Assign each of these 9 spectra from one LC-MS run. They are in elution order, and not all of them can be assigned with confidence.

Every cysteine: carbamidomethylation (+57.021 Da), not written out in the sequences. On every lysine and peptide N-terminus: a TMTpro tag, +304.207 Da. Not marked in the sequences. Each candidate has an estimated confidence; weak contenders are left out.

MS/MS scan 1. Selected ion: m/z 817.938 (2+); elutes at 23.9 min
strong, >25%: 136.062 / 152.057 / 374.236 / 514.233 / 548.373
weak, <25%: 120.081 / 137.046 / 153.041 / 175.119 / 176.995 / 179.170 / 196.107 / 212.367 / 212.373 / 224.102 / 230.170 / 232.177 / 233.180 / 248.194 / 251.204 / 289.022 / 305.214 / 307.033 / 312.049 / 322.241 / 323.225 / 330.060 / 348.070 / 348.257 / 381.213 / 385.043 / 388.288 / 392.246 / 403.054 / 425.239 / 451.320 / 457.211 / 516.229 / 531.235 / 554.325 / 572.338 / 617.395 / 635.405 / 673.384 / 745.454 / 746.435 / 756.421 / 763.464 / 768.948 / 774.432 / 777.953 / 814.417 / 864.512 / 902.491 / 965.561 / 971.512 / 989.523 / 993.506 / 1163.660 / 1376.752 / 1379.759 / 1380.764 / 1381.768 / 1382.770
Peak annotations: y1 +K = 451.320, y2 +P = 548.373, y3 +S = 635.405, y4 +Q = 763.464, y5 +T = 864.512, y6 +T = 965.561, y8 +PT = 1163.660, y3-H2O = 617.395, y4-H2O = 745.454, y4-NH3 = 746.435, b3-H3PO4 = 572.338, b4-H3PO4 = 673.384, b5-H3PO4 = 774.432, b6-H3PO4 = 902.491, b7-H3PO4 = 989.523, p-H3PO4 2+ = 768.948, cleaved tag = 305.214
Candidates: {"S(ph)PTTTQSPK": "probable"}
Formula: C55[13C]14H118N13[15N]4O25P
Taxon: Mus musculus

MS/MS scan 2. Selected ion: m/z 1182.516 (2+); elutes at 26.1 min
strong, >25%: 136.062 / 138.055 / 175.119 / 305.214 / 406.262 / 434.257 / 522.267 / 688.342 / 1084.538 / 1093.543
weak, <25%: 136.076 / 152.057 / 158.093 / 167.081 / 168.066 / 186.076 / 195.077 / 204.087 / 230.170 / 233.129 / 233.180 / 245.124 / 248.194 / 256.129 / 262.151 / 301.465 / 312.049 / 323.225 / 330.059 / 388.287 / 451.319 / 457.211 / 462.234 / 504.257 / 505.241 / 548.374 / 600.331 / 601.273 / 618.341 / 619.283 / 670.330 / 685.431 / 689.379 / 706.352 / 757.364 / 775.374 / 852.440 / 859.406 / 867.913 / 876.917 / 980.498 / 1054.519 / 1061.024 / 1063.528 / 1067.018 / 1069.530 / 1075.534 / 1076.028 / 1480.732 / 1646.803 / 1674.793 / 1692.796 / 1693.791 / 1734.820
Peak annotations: y1 +R = 175.119, y2 +S = 262.151, y4 +PY = 522.267, b1 +E = 434.257, b3 +PS = 618.341, b4 +A = 689.379, b5 +Y = 852.440, b6 +Q = 980.498, y1-NH3 = 158.093, y2-NH3 = 245.124, y4-H2O = 504.257, y4-NH3 = 505.241, y6-H3PO4 = 688.342, b3-H2O = 600.331, b11-H3PO4 = 1480.732, a1 = 406.262, int. PSA = 256.129, imm Y = 136.076, cleaved tag = 305.214
Candidates: {"EPSAYQSSTRS(ph)PS(ph)PYSR": "unlikely", "EPSAYQS(ph)STRSPS(ph)PYSR": "unlikely", "EPSAYQS(ph)STRS(ph)PSPYSR": "unlikely", "EPSAYQSS(ph)TRSPS(ph)PYSR": "unlikely"}

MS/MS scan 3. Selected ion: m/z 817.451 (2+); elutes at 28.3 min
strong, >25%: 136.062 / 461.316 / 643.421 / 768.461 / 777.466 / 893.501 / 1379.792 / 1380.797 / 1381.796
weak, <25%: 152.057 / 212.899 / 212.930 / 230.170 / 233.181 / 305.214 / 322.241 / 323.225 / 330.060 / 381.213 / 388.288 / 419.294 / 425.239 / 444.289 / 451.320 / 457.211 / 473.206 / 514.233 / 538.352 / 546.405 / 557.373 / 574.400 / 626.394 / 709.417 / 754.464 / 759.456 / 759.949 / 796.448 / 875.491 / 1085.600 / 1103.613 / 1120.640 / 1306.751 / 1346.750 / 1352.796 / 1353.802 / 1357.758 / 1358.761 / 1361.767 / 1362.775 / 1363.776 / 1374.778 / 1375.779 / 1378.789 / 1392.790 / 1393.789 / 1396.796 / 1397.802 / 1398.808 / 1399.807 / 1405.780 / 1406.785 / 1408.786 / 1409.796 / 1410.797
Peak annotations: y1 +K = 451.320, y2 +S = 538.352, y4 +GN = 709.417, y5 +S = 796.448, y6 +P = 893.501, b1 +R = 461.316, b2 +L = 574.400, y6-H2O = 875.491, b2-NH3 = 557.373, b3-H3PO4 = 643.421, b8-H3PO4 = 1085.600, a2 = 546.405, p-H3PO4 2+ = 768.461, cleaved tag = 305.214
Candidates: {"RLS(ph)PSGNSK": "confident"}
Formula: C54[13C]14H119N16[15N]4O23P
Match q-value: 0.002
Taxon: Mus musculus

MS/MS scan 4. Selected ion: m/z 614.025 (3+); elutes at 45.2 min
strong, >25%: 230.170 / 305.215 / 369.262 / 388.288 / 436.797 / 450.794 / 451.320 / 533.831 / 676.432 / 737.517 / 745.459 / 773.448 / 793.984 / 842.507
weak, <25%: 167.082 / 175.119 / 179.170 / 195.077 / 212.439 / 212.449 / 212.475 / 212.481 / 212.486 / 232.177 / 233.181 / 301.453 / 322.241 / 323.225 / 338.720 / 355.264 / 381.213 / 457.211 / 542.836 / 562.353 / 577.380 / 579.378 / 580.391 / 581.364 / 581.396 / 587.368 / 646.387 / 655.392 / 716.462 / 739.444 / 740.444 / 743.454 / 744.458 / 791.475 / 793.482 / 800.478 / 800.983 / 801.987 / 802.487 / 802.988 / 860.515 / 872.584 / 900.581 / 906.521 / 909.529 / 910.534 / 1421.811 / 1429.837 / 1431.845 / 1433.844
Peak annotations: y1 +K = 451.320, y2 +Q = 579.378, y3 +P = 676.432, y3 2+ = 338.720, b1 +K = 737.517, b1 2+ = 369.262, b2 +Y = 900.581, b2 2+ = 450.794, y2-NH3 = 562.353, y4-H3PO4 = 745.459, y5-H3PO4 = 842.507, b4-H3PO4 2+ = 533.831, b6-H3PO4 2+ = 646.387, a2 = 872.584, p-H3PO4 3+ = 581.364, cleaved tag = 305.215
Candidates: {"KYPS(ph)PQK": "probable"}
Formula: C63[13C]21H138N13[15N]6O23P
Taxon: Mus musculus

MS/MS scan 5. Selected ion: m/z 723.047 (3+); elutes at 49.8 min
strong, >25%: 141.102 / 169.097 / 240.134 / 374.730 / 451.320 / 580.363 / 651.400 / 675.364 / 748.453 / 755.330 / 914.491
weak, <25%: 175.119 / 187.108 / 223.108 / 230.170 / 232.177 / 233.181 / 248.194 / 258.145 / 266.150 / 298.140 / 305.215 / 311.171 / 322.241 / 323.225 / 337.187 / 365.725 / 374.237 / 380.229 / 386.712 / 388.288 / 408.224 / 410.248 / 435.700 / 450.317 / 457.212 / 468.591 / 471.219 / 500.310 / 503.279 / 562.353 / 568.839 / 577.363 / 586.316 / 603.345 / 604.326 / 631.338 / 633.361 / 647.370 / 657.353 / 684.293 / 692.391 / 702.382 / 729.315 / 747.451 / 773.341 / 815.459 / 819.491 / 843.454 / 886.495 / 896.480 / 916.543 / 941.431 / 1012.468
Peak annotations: y1 +K = 451.320, y2 +E = 580.363, y3 +A = 651.400, y4 +P = 748.453, y4 2+ = 374.730, y5 +A = 819.491, y5 2+ = 410.248, y6 +P = 916.543, b4 = 773.341, b6 +PA = 941.431, b7 +A = 1012.468, y2-H2O = 562.353, y4-H2O 2+ = 365.725, b2-H3PO4 = 503.279, b3-H3PO4 = 604.326, b3-H2O = 684.293, b4-H3PO4 = 675.364, b4-H2O = 755.330, b6-H3PO4 = 843.454, b7-H3PO4 = 914.491, int. AP-CO = 141.102, int. AP = 169.097, int. APA = 240.134, int. PAP = 266.150, int. PAE = 298.140, int. APAA = 311.171, int. PAAP = 337.187, int. PAAPA = 408.224, cleaved tag = 305.215
Candidates: {"S(ph)ETAPAAPAAPAPAEK": "probable"}
Formula: C80[13C]14H154N19[15N]4O32P
Taxon: Mus musculus

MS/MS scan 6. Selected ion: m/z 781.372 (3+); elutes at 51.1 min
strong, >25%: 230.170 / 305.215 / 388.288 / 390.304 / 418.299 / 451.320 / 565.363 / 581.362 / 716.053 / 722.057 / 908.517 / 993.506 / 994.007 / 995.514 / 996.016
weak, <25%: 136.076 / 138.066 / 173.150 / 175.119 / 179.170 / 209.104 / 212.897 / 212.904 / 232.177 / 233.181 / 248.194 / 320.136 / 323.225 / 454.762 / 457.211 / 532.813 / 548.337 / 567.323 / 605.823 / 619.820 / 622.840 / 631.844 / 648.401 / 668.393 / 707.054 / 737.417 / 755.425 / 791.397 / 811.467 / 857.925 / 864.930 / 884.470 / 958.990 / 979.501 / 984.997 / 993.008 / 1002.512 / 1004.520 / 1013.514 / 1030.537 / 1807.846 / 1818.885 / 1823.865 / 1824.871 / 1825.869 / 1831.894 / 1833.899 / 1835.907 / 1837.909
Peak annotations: y1 +K = 451.320, y2 +N = 565.363, b1 +L = 418.299, b2 +Y = 581.362, b3 +S = 668.393, b4 +S = 755.425, b5 +E = 884.470, b6 +E = 1013.514, y2-NH3 = 548.337, y3-H3PO4 = 648.401, y4-H3PO4 = 811.467, y5-H3PO4 = 908.517, y5-H3PO4 2+ = 454.762, y6-H3PO4 2+ = 532.813, b4-H2O = 737.417, b8-H3PO4 2+ = 619.820, a1 = 390.304, imm Y = 136.076, cleaved tag = 305.215
Candidates: {"LYSSEES(ph)RPYT(ph)NK": "confident"}
Formula: C84[13C]14H156N20[15N]4O37P2
Taxon: Mus musculus

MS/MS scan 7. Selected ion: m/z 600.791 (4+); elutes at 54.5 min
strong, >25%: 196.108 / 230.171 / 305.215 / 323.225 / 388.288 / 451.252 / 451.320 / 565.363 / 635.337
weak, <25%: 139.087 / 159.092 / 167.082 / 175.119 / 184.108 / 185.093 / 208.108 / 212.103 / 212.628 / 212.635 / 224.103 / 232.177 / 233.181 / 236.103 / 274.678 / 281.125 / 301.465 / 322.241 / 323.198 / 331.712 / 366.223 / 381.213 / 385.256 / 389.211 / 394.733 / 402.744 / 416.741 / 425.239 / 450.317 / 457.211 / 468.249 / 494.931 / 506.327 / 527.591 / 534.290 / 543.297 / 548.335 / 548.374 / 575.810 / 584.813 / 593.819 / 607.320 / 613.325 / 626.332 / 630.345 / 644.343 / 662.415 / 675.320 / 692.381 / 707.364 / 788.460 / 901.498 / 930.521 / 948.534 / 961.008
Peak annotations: y1 +K = 451.320, y2 +N = 565.363, y3 +P = 662.415, y3 2+ = 331.712, b2 2+ +SR = 274.678, b4 2+ +FH = 416.741, y2-NH3 = 548.335, y3-NH3 2+ = 323.198, y4-H3PO4 2+ = 366.223, b5-H3PO4 = 901.498, b5-H3PO4 2+ = 451.252, b7-H3PO4 2+ = 543.297, b8-H3PO4 2+ = 593.819, b9-H3PO4 2+ = 644.343, int. PS-H2O = 167.082, int. PN-CO = 184.108, int. PS = 185.093, int. PN = 212.103, imm W = 159.092, cleaved tag = 305.215
Candidates: {"SRFHS(ph)PSTTWS(ph)PNK": "confident"}
Formula: C88[13C]14H158N24[15N]4O34P2
Taxon: Mus musculus

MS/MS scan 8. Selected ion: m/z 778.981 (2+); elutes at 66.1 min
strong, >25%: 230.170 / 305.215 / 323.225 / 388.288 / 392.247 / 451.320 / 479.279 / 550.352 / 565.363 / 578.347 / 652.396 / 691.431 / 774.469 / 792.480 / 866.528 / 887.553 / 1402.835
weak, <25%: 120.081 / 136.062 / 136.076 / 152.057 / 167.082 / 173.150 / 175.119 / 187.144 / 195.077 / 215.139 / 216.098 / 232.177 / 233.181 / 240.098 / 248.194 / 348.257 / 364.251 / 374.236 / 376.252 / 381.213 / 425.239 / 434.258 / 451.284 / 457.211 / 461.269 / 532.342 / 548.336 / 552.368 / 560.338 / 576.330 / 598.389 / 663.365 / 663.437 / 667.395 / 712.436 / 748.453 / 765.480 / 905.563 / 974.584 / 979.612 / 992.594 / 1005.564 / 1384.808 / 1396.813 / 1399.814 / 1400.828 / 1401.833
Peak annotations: y1 +K = 451.320, y2 +N = 565.363, y3 +S = 652.396, y4 +I = 765.480, y5 +T = 866.528, y6 +L = 979.612, b1 +S = 392.247, b2 +S = 479.279, b3 +V = 578.347, b4 +L = 691.431, b5 +T = 792.480, b6 +I = 905.563, b7 +S = 992.594, y2-NH3 = 548.336, y4-NH3 = 748.453, y4-H2O 2+ = 374.236, b2-H2O = 461.269, b3-H2O = 560.338, b5-H2O = 774.469, b6-H2O = 887.553, b7-H2O = 974.584, a1 = 364.251, a2 = 451.284, a3 = 550.352, a4 = 663.437, int. LT-CO = 187.144, int. LT = 215.139, cleaved tag = 305.215
Candidates: {"SSVLTISNK": "confident"}
Formula: C56[13C]14H123N13[15N]4O21
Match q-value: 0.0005
Taxon: Mus musculus

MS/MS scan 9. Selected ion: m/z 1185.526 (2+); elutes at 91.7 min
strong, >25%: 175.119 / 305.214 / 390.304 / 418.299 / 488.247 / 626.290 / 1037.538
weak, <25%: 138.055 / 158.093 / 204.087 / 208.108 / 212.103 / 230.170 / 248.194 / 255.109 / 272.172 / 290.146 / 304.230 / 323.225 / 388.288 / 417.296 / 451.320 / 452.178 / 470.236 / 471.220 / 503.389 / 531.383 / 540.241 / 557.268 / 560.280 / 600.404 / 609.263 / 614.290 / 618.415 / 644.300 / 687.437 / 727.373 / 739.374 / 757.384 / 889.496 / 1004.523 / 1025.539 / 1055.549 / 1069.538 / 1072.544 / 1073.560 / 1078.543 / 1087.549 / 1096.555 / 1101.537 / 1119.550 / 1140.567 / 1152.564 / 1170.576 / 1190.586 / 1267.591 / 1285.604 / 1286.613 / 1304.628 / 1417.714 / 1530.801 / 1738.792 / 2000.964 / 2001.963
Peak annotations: y1 +R = 175.119, y2 +D = 290.146, y4 +PT = 488.247, b1 +L = 418.299, b2 +L = 531.383, b3 +S = 618.415, y1-NH3 = 158.093, y4-H2O = 470.236, y4-NH3 = 471.220, y5-H3PO4 = 557.268, y6-H3PO4 = 644.300, y7-H3PO4 = 757.384, y10-H3PO4 = 1055.549, y11-H3PO4 = 1170.576, y12-H3PO4 = 1285.604, b3-H2O = 600.404, b4-H3PO4 = 687.437, b6-H3PO4 = 889.496, b7-H3PO4 = 1004.523, b8-H3PO4 = 1119.550, b9-H3PO4 = 1190.586, b10-H3PO4 = 1304.628, b11-H3PO4 = 1417.714, b12-H3PO4 = 1530.801, a1 = 390.304, a2 = 503.389, cleaved tag = 305.214, y12-H3PO4 isotope = 1286.613
Candidates: {"LLSS(ph)SDDDANILSS(ph)PTDR": "possible", "LLSSS(ph)DDDANILSS(ph)PTDR": "possible", "LLS(ph)SSDDDANILSS(ph)PTDR": "unlikely"}
Taxon: Mus musculus

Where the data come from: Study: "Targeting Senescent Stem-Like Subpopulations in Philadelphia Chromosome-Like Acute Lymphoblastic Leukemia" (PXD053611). The sample derives from Mus musculus. The study looks for mechanisms of therapeutic escape in CRLF2-rearranged Ph-like acute lymphoblastic leukemia patient-derived xenografts treated in vivo with the JAK inhibitor ruxolitinib. Leukemia cells harvested at five treatment timepoints from two xenograft models were combined in one TMT16 phosphoproteomics pool. The pool was fractionated, and each run is one fraction. Sample details: run type: fraction series; material: leukemia cells from xenograft; health: CRLF2-rearranged Ph-like B-cell acute lymphoblastic leukemia; treatment: ruxolitinib in vivo; extract: TiO2 phosphopeptide enrichment; mixed channels: ruxolitinib 0, 3, 7, 28, 56 days in two xenograft models; fraction: 18. Protease for the digest: trypsin. The mass spectrometer used was Q Exactive HF, with HCD as the fragmentation method.